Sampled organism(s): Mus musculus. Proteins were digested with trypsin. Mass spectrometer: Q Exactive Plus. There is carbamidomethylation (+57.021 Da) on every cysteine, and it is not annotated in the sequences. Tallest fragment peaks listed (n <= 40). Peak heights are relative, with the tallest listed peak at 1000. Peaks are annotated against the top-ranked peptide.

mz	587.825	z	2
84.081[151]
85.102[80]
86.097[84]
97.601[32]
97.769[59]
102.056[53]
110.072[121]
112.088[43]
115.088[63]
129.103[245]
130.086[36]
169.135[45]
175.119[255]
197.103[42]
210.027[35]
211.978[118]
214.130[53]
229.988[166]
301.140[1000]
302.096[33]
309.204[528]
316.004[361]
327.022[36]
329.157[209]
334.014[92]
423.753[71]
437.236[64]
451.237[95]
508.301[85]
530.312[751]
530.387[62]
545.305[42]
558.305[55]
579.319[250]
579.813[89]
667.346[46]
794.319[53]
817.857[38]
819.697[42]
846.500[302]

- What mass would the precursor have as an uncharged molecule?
  It comes to 1173.635 Da, via (m/z − 1.00728) × 2.

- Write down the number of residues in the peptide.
  A total of 10 residues.

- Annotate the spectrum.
  86.097 immonium L/I | 110.072 immonium H | 112.088 immonium R-NH3 | 175.119 y1 | 329.157 b3 | 423.753 y7 2+ | 451.237 b8 2+ | 508.301 y4 | 530.312 y9 2+ | 579.319 p-NH3 2+ | 667.346 b6 | 846.500 y7

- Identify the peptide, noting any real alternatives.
  DGRPLQPHVR
Match confidence: 95%

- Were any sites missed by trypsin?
  The peptide contains none.

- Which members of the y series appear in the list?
  y1, y4, y7 and y9.

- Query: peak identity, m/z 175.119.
  Assignment for m/z 175.119: y1, i.e. the last residue (R), charge 1+.

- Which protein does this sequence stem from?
  Echinoderm microtubule-associated protein-like 4 (Eml4, Q3UMY5), residues 346 to 355.